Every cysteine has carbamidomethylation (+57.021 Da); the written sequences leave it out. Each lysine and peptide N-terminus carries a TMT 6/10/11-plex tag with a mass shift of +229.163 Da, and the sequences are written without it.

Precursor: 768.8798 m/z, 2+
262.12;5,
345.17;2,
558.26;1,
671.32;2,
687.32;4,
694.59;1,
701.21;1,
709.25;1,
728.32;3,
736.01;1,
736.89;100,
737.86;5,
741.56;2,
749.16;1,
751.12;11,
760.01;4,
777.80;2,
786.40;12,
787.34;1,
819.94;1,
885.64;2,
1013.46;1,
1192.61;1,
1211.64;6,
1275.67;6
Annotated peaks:
262.12: y2
345.17: b1
751.12: y6
760.01: precursor-H2O^2
786.40: b5
787.34: b5 iso1
885.64: b6
1013.46: b7
1275.67: b9
Possible identities: {"DVNLDVQM[+15.9949]DSR": "99%"}
Mods: oxidation on M8 | Calculated monoisotopic mass: 1535.7453 Da | Precursor error: -0.1 ppm | Matched intensity: 25% | Bond coverage: 5 of 10 | Protein: Protein GCN20 (GCN20, P43535) | Position in protein: 550-560 | Organism: Saccharomyces cerevisiae

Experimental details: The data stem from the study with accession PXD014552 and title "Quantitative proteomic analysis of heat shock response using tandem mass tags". Source organism: Saccharomyces cerevisiae. The sample: run type: fraction series; method: TMT 2-plex, multinotch SPS-MS3, Orbitrap Fusion; fraction: super-fraction 2. Fragment tolerance: 0.5 m/z.